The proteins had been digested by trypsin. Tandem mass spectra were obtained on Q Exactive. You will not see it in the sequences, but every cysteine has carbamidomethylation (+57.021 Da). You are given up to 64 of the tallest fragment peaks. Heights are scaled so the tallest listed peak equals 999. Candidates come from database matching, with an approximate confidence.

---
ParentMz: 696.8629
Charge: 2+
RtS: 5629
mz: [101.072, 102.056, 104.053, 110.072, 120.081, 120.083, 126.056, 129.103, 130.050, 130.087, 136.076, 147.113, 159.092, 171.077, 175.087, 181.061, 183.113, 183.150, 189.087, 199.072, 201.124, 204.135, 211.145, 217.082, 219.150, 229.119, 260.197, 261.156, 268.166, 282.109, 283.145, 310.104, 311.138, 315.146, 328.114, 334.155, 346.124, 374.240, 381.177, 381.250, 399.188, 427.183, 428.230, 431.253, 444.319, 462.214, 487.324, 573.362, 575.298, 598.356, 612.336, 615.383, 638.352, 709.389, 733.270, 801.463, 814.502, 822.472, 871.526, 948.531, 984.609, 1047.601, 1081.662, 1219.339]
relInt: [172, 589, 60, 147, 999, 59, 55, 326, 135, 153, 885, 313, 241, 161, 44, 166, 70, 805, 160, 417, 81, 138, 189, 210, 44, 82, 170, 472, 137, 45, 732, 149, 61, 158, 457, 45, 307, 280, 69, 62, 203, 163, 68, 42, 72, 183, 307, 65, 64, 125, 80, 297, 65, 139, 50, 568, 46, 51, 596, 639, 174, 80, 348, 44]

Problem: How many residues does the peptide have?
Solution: 12 residues long.

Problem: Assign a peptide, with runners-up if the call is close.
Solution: ESEVFWQLLGGK
Confidence: very strong
Could also be: none in contention

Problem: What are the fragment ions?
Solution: imm(Q) 101.072, a1 102.056, imm(F) 120.081, y1-H2O 129.103, y1-NH3 130.087, y1 147.113, imm(W) 159.092, a2 189.087, b2-H2O 199.072, internal-EV-CO 201.124, y2 204.135, b2 217.082, internal-EV 229.119, y3 261.156, internal-WQ 315.146, b3-H2O 328.114, internal-FW 334.155, b3 346.124, y4 374.240, b4-H2O 427.183, internal-WQL 428.230, internal-FWQ 462.214, y5 487.324, internal-FWQL 575.298, y6-NH3 598.356, y6 615.383, y7 801.463, y8 948.531, y9 1047.601
Likely also present: YFPLGLQEALLK/2 at m/z 696.40, with y2 260.197, b2 311.138, y4 444.319, y5 573.362, y7 814.502, y8 871.526, y9 984.609, y10 1081.662